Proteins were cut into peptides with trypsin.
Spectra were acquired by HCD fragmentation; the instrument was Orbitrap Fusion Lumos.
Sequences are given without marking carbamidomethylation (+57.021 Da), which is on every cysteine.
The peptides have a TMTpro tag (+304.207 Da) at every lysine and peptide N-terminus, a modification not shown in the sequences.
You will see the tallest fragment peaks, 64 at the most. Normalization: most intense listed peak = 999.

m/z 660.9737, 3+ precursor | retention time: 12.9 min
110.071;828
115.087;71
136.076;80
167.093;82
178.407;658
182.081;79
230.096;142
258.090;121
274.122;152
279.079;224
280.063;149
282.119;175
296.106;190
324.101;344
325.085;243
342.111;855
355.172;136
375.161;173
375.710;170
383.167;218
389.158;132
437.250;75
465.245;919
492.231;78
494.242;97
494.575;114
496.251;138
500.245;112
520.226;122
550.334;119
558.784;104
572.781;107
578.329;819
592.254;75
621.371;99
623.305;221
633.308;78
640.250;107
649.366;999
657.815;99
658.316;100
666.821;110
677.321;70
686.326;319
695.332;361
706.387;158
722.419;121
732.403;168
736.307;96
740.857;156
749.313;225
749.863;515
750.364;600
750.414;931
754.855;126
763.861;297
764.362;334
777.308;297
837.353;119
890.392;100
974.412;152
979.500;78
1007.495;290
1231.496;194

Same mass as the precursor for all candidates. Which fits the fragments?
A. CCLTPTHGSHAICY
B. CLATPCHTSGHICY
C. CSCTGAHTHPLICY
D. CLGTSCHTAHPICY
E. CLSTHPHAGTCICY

B: CLATPCHTSGHICY.

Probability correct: 99%
Explained peaks: 182.081 (y(1)+) | 342.111 (y(2)+) | 592.254 (y(4)+) | 736.307 (y(6)+) | 837.353 (y(7)+) | 974.412 (y(8)+) | 1231.496 (y(10)+) | 465.245 (b(1)+) | 578.329 (b(2)+) | 649.366 (b(3)+) | 750.414 (b(4)+) | 1007.495 (b(6)+) | 572.781 (b(7)++) | 623.305 (b(8)++) | 666.821 (b(9)++) | 695.332 (b(10)++) | 763.861 (b(11)++) | 324.101 (y(2)-H2O+) | 732.403 (b(4)-H2O+) | 657.815 (b(9)-H2O++) | 686.326 (b(10)-H2O++) | 754.855 (b(11)-H2O++) | 437.250 (a(1)+) | 550.334 (a(2)+) | 621.371 (a(3)+) | 722.419 (a(4)+) | 979.500 (a(6)+) | 230.096 (int(PC-CO)) | 258.090 (int(PC)) | 274.122 (int(IC)) | 282.119 (int(SGH)) | 383.167 (int(HTSG)) | 640.250 (int(PCHTSG)) | 110.071 (imm H) | 136.076 (imm Y) | 658.316 (b(9)-H2O++ M+1) | 764.362 (b(11)++ M+1)